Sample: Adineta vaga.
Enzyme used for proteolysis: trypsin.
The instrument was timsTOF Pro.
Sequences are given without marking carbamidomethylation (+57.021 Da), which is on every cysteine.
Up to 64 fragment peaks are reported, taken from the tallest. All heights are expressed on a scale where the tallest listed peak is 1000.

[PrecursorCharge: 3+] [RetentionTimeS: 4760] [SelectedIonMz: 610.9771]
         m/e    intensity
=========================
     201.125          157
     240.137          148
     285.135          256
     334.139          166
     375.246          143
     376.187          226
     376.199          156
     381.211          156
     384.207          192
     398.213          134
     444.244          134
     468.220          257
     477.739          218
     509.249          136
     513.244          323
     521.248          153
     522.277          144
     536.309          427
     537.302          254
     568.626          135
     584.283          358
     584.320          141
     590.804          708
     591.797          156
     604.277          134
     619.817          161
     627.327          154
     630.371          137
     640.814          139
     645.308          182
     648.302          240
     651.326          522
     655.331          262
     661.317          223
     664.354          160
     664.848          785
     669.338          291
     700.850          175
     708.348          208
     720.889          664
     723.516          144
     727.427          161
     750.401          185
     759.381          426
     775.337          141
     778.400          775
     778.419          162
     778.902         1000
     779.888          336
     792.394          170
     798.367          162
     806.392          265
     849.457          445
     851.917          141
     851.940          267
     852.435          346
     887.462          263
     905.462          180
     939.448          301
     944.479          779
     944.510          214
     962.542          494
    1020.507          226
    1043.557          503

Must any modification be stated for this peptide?
None.

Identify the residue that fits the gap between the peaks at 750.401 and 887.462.
Between the peaks lies a gap of 137.061, matching histidine (H), for which the residue mass is 137.059.

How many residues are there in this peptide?
Length: 16 residues.

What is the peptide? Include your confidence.
GAFDLFHVGHVDFLEK
Confidence: 0.99

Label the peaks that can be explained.
mz,ion
536.309,y4
750.401,y6
887.462,y7
444.244,y7^2
1043.557,y9
522.277,y9^2
664.354,y11^2
720.889,y12^2
851.940,y14^2
651.326,b6
944.479,b9
590.804,b11^2
648.302,b12^2
778.400,b14^2
655.331,y11-H2O^2
334.139,int. AFD
376.187,int. FDL
384.207,int. FHV
778.902,b14^2 iso1
852.435,y14^2 iso1

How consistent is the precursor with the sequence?
The deviation from the calculated m/z of 610.9773 is -0.3 ppm.

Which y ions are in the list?
y4, y6, y7, y9, y11, y12 and y14.

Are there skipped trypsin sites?
None.

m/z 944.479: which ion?
m/z 944.479 represents b9, namely the first 9 residues (GAFDLFHVG), charge 1+.